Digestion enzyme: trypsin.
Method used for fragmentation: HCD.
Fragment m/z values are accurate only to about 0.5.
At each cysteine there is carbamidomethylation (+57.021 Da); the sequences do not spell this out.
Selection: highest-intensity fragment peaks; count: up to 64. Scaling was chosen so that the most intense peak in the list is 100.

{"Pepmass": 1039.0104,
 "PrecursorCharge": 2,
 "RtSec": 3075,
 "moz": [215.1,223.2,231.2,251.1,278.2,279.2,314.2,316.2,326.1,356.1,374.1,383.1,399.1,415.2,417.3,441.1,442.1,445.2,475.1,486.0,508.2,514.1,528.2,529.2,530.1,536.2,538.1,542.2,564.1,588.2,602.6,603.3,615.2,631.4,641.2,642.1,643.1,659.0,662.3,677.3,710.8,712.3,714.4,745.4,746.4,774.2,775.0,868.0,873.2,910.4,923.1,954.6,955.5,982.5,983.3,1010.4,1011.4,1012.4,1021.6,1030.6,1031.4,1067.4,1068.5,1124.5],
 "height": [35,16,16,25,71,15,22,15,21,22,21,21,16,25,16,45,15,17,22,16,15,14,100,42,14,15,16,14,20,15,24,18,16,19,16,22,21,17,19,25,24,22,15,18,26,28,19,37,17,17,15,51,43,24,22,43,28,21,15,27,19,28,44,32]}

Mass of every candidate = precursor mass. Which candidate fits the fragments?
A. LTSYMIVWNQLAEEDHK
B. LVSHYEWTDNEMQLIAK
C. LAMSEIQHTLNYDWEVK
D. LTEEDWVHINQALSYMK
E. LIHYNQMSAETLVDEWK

D - LTEEDWVHINQALSYMK.

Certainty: near certain, 99%
Peaks accounted for: 528.2 = y4 | 278.2 = y2 | 954.6 = y8 | 441.1 = y3 | 1010.4 = b8 | 529.2 = y4+i | 215.1 = b2 | 774.2 = b6 | 1011.4 = b8+i | 1067.4 = y9 | 982.5 = y16²⁺ | 712.3 = y6 | 326.1 = b3-H2O | 745.4 = y12²⁺ | 445.2 = a4 | 873.2 = b7 | 641.2 = y5 | 442.1 = y3+i | 588.2 = b5 | 316.2 = a3